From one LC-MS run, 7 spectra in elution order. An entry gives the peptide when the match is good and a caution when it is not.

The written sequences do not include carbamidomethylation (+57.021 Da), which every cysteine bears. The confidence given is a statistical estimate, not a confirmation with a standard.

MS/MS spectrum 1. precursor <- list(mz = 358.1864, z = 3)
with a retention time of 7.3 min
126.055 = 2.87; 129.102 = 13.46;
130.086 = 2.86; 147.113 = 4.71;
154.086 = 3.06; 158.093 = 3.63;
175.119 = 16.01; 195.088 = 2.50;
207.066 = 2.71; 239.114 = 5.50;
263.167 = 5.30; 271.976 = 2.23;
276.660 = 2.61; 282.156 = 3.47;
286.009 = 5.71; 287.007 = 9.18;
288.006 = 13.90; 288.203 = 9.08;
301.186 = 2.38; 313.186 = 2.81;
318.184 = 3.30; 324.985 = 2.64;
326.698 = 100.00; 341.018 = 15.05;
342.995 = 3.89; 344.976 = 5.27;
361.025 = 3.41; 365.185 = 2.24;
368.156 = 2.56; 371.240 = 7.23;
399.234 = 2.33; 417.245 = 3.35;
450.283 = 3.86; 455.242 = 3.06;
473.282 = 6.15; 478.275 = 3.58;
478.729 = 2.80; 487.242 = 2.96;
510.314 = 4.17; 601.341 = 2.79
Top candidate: VTHELQAM[Oxidation]K
Probability correct: 90%
Formula: C45H77N13O15S
Precursor mass error: -0.8 ppm
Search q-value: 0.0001
Order taken from the database: T2-Q6, A7-M8
What each peak is:
129.102  y1-H2O
130.086  y1-NH3
147.113  y1
301.186  y3-CH4SO
365.185  y3
455.242  y8-CH4SO++
478.729  y8-NH3++
487.242  y8++

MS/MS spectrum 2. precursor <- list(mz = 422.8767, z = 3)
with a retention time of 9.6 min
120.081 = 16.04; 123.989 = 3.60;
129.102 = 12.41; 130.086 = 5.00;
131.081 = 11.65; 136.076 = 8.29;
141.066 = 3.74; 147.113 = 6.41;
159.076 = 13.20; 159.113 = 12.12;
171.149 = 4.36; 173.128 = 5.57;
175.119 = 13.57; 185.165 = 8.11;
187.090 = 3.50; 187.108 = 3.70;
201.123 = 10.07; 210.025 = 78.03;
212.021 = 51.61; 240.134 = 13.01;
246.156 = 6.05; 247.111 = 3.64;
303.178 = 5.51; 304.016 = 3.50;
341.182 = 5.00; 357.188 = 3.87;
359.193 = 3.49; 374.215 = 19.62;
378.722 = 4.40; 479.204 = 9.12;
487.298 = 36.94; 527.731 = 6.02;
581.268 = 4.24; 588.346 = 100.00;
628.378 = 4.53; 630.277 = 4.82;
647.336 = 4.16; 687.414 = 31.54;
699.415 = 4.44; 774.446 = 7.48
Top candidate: LVPPECHCVR
Probability correct: 90%
Formula: C53H87N17O15S2
Precursor mass error: +5.8 ppm
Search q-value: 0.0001
Order taken from the database: L1-V2, P4-V9
What each peak is:
175.119  y1
185.165  a2
479.204  y7++
527.731  y8++

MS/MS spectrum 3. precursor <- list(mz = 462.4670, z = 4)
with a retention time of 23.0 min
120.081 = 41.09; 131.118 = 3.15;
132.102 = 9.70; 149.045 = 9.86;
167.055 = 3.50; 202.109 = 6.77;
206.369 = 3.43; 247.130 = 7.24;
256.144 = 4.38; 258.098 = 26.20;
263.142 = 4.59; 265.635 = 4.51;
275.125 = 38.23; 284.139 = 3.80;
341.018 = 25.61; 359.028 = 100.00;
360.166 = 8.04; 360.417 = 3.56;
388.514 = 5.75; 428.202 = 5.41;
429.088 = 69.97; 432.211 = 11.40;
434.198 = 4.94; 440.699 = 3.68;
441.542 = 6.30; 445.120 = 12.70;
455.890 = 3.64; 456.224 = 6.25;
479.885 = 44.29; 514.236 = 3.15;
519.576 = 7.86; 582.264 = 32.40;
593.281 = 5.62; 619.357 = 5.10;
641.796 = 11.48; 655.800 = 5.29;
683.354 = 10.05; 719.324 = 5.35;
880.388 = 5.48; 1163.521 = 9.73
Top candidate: HHPWAERPSSHDFMI
Probability correct: 90%
Formula: C83H115N25O22S
Precursor mass error: +1.1 ppm
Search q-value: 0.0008
Order taken from the database: P3-S10
What each peak is:
120.081  Imm-F
132.102  y1
247.130  a2
263.142  y2
275.125  b2
428.202  y14++++
441.542  b11+++
479.885  b12+++
593.281  b10++
719.324  b12++

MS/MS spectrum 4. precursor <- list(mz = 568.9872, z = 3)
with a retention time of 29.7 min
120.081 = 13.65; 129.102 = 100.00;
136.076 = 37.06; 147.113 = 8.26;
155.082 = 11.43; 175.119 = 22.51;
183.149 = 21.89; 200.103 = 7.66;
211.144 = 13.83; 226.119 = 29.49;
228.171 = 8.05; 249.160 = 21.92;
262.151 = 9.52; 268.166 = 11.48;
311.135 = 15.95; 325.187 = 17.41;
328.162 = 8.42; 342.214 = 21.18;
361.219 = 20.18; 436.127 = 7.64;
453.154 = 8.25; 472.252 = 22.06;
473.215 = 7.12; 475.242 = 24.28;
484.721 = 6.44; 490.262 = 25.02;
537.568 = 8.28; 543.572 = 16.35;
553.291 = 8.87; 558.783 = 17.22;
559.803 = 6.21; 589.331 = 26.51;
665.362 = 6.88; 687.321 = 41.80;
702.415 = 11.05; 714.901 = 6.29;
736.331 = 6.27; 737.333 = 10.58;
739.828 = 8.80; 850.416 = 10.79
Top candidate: LYPLIHDVHTQLAGK
Probability correct: 60%
Runners-up: anything else (confidence 40%)
What each peak is:
129.102  y1-H2O
136.076  Imm-Y
147.113  y1
249.160  a2
553.291  y10++
714.901  y13++

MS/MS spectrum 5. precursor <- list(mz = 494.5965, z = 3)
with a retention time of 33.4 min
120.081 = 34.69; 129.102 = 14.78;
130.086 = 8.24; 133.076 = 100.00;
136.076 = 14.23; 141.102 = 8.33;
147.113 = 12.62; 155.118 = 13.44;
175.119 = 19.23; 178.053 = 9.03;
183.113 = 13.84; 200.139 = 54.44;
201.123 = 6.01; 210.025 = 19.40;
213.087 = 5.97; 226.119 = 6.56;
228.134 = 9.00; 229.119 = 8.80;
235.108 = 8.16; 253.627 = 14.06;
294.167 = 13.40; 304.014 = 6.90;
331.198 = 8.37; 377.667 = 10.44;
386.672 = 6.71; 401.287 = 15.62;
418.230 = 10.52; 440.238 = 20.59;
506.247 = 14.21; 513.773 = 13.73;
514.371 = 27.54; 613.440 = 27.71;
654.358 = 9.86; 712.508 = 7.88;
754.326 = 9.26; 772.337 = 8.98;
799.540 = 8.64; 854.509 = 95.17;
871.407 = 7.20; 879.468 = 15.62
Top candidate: NILDFPQHVSPSK
Probability correct: 99%
Formula: C67H104N18O20
Precursor mass error: +0.2 ppm
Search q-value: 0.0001
Order taken from the database: N1-I2, L3-D4, P6-Q7, H8-V9, P11-S12
What each peak is:
120.081  Imm-F
129.102  y1-H2O
130.086  y1-NH3
147.113  y1
200.139  a2
228.134  b2
331.198  y3
418.230  y4
440.238  y8++
513.773  y9++
654.358  y6
879.468  y8

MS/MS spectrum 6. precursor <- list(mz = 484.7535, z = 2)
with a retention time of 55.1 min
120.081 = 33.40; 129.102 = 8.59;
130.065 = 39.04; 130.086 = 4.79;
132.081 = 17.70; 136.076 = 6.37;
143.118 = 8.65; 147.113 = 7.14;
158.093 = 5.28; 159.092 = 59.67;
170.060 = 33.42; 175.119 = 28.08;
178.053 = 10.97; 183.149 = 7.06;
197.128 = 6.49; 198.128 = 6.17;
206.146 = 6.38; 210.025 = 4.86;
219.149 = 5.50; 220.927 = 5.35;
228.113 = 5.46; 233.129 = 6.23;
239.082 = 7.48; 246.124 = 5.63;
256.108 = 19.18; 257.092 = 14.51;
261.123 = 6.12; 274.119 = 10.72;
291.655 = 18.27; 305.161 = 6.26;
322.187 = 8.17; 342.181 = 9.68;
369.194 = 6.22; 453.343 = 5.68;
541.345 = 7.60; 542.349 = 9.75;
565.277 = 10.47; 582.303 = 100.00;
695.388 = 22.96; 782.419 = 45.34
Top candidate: WSLPYFR
Probability correct: 99%
Formula: C49H65N11O10
Precursor mass error: +0.9 ppm
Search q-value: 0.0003
Order taken from the database: P4-Y5
What each peak is:
120.081  Imm-F
136.076  Imm-Y
158.093  y1-NH3
159.092  Imm-W
175.119  y1
233.129  int PY-CO
246.124  a2
256.108  b2-H2O
261.123  int PY
274.119  b2
291.655  y4++
305.161  y2-NH3
322.187  y2
369.194  b3-H2O
565.277  y4-NH3
582.303  y4
695.388  y5
782.419  y6

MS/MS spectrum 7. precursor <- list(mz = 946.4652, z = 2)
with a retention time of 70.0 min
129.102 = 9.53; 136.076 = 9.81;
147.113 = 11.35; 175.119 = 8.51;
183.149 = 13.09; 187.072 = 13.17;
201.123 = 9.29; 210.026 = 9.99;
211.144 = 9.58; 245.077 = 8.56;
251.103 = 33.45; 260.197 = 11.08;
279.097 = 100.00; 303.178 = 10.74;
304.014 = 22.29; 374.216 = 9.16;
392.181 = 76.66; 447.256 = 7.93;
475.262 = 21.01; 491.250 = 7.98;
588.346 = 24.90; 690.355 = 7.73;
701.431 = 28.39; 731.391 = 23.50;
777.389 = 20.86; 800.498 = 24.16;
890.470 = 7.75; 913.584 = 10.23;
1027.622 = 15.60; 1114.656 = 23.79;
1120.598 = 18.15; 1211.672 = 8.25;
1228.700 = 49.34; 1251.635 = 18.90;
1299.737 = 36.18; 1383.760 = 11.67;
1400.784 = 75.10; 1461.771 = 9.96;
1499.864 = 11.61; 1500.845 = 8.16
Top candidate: ADEDPIMGFHQMFLLK
Probability correct: 90%
Formula: C86H130N20O24S2
Precursor mass error: +7.9 ppm
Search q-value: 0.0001
Order taken from the database: A1-D2, E3-D4, P5-I6, G8-L14
What each peak is:
129.102  y1-H2O
147.113  y1
187.072  b2
260.197  y2
731.391  y12++
1120.598  y9
1251.635  y10
1461.771  y12

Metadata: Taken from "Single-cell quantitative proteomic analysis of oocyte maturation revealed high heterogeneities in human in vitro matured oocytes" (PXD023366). Source species: Homo sapiens. Single oocytes lysed in RapiGest, reduced with DTT, alkylated with iodoacetamide, digested with trypsin, desalted on StageTips; label-free LC-MS/MS on a Q Exactive HF. Conditions of this sample: material: oocyte (single cell); time: germinal vesicle stage; treatment: none (immature). The protease here was trypsin. The instrument was Q Exactive HF, and the fragmentation method was HCD.